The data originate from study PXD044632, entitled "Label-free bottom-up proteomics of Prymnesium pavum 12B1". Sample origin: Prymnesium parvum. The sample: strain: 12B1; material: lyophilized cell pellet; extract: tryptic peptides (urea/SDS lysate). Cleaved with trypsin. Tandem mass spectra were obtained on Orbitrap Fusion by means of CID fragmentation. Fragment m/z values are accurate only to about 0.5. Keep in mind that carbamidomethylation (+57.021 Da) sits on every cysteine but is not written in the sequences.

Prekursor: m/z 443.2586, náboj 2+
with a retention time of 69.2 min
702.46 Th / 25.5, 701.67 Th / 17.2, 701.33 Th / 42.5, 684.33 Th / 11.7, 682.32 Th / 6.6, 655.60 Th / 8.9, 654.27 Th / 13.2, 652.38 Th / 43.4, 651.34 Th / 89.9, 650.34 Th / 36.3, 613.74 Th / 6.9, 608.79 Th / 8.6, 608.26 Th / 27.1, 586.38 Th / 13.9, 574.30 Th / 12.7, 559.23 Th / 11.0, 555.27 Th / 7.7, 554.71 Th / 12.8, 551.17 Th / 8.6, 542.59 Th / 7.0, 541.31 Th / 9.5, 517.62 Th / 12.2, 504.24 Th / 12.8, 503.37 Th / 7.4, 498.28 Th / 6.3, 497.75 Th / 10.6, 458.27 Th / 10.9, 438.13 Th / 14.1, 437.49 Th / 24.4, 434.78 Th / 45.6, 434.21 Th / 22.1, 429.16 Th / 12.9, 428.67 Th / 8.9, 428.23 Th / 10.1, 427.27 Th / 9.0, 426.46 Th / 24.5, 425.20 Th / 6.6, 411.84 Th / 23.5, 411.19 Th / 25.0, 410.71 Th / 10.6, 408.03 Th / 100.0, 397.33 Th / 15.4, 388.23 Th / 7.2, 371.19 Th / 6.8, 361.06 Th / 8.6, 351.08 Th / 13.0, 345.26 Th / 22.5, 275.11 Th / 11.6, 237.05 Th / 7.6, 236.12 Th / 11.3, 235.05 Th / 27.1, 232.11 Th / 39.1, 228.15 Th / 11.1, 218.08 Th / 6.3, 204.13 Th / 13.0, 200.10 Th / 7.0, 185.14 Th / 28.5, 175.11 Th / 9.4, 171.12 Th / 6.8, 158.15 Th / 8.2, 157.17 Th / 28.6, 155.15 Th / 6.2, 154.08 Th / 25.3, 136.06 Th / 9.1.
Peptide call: ALDQLLGR
Conf.: confident, 99%
Elemental formula: C38H68N12O12; Monoisotopic mass: 884.5080 Da; Backbone bonds with an ion: 7 of 7; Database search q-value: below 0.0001; Protein: Phytanoyl-CoA dioxygenase (AB1Y20_011167, A0AB34IMK7); Organism: Prymnesium parvum; Measured neutral mass: 884.503 Da; Residues whose order the peaks leave open: none
What each peak is:
157.17	a2
175.11	y1
185.14	b2
232.11	y2
345.26	y3
408.03	y7^2+
411.19	b4-NH3
428.23	b4
434.21	precursor-H2O^2+
458.27	y4
541.31	b5
586.38	y5
684.33	y6-NH3
701.33	y6